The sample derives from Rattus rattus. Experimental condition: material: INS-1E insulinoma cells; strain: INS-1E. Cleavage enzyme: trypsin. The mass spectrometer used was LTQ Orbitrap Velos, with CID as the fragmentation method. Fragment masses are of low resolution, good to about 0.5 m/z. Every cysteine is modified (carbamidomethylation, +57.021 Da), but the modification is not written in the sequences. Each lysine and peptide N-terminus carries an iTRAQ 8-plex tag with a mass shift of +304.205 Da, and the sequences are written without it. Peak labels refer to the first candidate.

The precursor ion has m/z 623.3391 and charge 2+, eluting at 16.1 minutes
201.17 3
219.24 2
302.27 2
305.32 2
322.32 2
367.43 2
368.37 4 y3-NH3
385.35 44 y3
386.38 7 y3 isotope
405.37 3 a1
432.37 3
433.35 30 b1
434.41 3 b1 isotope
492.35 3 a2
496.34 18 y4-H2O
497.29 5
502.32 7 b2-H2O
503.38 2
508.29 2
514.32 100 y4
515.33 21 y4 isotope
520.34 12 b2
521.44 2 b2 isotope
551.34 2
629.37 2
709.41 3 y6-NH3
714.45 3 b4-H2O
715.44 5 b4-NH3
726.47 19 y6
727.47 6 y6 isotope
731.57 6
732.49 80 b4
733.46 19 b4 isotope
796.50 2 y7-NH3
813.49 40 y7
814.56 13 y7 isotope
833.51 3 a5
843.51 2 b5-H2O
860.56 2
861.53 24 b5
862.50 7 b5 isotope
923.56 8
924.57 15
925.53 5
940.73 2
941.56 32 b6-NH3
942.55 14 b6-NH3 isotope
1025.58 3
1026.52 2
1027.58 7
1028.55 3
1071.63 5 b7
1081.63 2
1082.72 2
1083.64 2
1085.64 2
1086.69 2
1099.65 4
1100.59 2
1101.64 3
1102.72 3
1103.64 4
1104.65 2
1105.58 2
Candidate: QSPDEPLR
Estimated confidence: near certain, 99%
Other contenders: none found
Mods: only the fixed ones | Elemental formula: C46[13C]7H88N15[15N]O18 | Theoretical neutral mass: 1244.6668 Da | Intensity explained: 83% | Backbone bonds with an ion: 5 of 7 | Protein match: TAR DNA-binding protein 43 (Tardbp, A0A8I6GLU8) | Order taken from the database: P3-D4, P6-L7